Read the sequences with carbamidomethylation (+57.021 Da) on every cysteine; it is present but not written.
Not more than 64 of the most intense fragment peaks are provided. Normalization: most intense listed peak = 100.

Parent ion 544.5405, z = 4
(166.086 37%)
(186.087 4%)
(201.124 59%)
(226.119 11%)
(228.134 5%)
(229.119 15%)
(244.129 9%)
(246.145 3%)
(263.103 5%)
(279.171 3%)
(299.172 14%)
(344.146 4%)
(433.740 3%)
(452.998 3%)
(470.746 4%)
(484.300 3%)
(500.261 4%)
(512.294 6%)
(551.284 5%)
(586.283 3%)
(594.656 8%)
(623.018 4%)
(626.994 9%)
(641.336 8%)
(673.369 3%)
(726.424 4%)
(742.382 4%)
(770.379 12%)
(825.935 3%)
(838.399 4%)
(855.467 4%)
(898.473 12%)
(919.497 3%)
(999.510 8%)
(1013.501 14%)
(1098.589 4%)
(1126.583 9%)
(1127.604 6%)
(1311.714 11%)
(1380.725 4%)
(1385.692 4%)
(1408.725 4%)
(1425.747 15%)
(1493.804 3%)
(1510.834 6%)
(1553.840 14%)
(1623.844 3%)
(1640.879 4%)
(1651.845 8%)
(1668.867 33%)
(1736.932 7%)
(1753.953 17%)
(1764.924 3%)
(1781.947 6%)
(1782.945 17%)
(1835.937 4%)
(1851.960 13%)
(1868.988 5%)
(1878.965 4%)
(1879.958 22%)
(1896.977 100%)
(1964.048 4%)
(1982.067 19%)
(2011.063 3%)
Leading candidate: DLDKNGKIDKEELRQNIF (almost certain)
Modifications: none | Formula: C94H155N27O32 | Calculated mass: 2174.1331 Da | Share of listed intensity explained: 49% | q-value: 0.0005 | Organism: Caenorhabditis elegans | Order not fixed by the main ion series: D1-L2, K4-N5, G6-D9, L13-Q15
Identified fragments: y1 166.09, a2 201.12, NI internal 228.13, b2 229.12, DK internal 244.13, y2 279.17, b3 344.15, b8-H2O(2+) 433.74, b9(2+) 500.26, LRQN internal 512.29, b5 586.28, y7 919.50, b9 999.51, b10 1127.60, b12 1385.69, b15-H2O 1764.92, b15 1782.95, a16 1868.99, b16-H2O 1878.97, b16-NH3 1879.96, b16 1896.98

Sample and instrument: Sampled organism(s): Caenorhabditis elegans. Sample details: strain: syp-4::ha(ie29); gfp::cosa-1(meIs8); genotype: HA-tagged SYP-4, GFP-tagged COSA-1; material: meiotic nuclei from germline; time: young adult (48 hours after L1); medium: peptone-enriched nematode growth medium with E. coli OP50; treatment: bait: anti-HA antibody (SYP-4::HA); extract: anti-HA immunoprecipitation, in-gel digestion. Proteolytic enzyme: chymotrypsin.